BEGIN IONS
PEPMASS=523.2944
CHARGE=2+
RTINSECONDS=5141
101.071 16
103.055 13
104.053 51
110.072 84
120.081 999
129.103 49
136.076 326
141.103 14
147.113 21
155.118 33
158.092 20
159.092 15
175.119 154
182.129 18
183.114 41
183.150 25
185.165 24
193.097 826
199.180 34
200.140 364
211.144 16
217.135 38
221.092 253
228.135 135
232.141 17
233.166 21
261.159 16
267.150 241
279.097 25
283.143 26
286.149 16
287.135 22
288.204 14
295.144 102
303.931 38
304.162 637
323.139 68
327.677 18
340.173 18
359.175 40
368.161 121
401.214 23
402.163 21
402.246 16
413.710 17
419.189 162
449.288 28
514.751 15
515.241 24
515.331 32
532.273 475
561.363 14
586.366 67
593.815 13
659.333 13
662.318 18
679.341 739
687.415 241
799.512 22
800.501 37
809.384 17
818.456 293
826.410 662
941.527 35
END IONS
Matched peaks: immonium M at 104.053 | y1-NH3 at 158.092 | y1 at 175.119 | a2 at 200.140 | b2 at 228.135 | y2 at 288.204 | b3 at 359.175 | y7-NH3++ at 401.214 | y3 at 402.246 | y4 at 515.331 | y5 at 586.366 | y6 at 687.415 | y7 at 818.456
Sequence: NLMTALNIR [99%]
PTMs: none
Elemental formula: C44H80N14O13S
Theoretical neutral mass: 1044.5750 Da
Intensity explained: 18%
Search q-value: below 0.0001
Observed mass: 1044.574 Da
Likely interfering peptide: GYFFLDER, charge 2, m/z 523.75; its peaks: b2 at 221.092 | y2 at 304.162 | b3 at 368.161 | y3 at 419.189 | y4 at 532.273 | y5 at 679.341 | y6 at 826.410

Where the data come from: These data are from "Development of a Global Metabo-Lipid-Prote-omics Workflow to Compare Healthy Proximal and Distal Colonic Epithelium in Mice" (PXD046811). The sample derives from Mus musculus. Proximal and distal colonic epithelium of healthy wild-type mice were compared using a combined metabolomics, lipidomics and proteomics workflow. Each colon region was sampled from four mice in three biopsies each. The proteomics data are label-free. Sample conditions: genotype: wild type; health: healthy. The protease here was trypsin. MS/MS on Q Exactive HF-X, fragmentation by HCD.